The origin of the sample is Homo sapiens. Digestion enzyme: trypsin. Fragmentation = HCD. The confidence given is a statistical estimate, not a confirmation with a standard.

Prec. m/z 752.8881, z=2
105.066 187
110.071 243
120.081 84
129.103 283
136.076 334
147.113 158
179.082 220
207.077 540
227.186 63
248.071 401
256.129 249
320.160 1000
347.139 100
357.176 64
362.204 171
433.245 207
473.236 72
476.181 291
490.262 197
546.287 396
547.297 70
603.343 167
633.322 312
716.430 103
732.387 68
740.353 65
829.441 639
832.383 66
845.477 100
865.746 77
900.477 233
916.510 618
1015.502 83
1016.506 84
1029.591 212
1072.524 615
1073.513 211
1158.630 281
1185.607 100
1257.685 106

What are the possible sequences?
(carb)-YLLGDAPVSPSSQK 99%

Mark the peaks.
129.103: y1-H2O; 136.076: immonium Y; 147.113: y1; 179.082: a1; 207.077: b1; 320.160: b2; 357.176: int LGDA; 362.204: y3; 433.245: b3; 490.262: b4; 546.287: y5; 633.322: y6; 732.387: y7; 829.441: y8; 900.477: y9; 1015.502: y10; 1016.506: y10 M+1; 1072.524: y11; 1185.607: y12

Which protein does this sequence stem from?
Telomeric repeat-binding factor 2-interacting protein 1 (TERF2IP, Q9NYB0), residues 195 to 208.

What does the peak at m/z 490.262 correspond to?
Peak at m/z 490.262, assigned b4: the first 4 residues (YLLG), charge 1+.